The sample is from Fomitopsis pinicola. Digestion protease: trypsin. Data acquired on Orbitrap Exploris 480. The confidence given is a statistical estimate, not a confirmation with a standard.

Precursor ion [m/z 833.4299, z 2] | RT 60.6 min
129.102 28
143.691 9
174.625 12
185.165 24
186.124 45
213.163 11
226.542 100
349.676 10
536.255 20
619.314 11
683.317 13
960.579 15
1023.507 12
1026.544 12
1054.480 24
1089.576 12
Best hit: LVGKDVEELFANM[Oxidation]GK (prob. 90%)
Elemental formula: C73H120N18O24S
Mass error: +0.5 ppm
Matched intensity: 46%
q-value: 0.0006
Protein: L-fuconate dehydratase (FOMPIDRAFT_1056027, S8DII5)
Order not shown by the fragments: L1-V2, G3-V6, E7-L9, A11-K15
What each peak is:
129.102 28 y1-H2O
143.691 9 ?
174.625 12 ?
185.165 24 a2
186.124 45 y2-H2O
213.163 11 b2
226.542 100 ?
349.676 10 ?
536.255 20 y5
619.314 11 ?
683.317 13 y6
960.579 15 ?
1023.507 12 ?
1026.544 12 ?
1054.480 24 y9
1089.576 12 ?